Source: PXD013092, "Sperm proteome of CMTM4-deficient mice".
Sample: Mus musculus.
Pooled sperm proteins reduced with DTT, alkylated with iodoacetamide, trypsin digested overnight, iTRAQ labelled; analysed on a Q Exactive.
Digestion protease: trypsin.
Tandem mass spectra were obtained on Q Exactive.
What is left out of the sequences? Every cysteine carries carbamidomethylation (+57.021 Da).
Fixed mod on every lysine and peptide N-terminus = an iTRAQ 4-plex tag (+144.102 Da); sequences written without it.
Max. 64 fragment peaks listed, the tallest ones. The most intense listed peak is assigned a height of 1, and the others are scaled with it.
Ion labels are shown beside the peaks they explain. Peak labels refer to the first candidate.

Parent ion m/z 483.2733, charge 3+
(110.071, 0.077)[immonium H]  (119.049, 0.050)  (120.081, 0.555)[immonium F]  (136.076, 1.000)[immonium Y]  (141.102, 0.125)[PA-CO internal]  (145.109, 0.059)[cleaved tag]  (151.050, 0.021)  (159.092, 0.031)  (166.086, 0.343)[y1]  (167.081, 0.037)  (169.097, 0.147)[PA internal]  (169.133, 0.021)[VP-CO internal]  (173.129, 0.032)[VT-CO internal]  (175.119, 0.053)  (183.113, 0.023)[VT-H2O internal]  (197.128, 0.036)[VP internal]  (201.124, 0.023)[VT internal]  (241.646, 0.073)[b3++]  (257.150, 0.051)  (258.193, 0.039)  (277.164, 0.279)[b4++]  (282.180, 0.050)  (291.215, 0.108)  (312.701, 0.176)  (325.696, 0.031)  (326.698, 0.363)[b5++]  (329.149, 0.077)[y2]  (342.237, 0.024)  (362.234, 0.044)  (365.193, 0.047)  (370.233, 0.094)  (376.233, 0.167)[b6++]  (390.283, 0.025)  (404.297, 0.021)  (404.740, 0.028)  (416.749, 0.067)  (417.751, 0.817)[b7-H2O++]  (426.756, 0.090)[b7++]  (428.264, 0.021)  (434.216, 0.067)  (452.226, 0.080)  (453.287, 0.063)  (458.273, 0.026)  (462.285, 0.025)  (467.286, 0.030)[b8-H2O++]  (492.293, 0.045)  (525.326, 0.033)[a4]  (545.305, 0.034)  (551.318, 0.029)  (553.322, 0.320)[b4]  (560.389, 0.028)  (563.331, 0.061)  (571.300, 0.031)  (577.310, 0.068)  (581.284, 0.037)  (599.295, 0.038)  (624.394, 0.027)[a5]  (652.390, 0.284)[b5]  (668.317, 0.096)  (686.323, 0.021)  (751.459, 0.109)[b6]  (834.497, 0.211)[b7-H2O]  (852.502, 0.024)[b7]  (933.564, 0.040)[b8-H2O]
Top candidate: VTHAVVTVPAYF - 0.99
Molecular formula: C67[13C]3H106N15[15N]O17
Precursor mass error: -0.8 ppm
Matched intensity: 75%
Backbone bonds with an ion: 7 of 11
Organism: Mus musculus
Observed mass: 1446.798 Da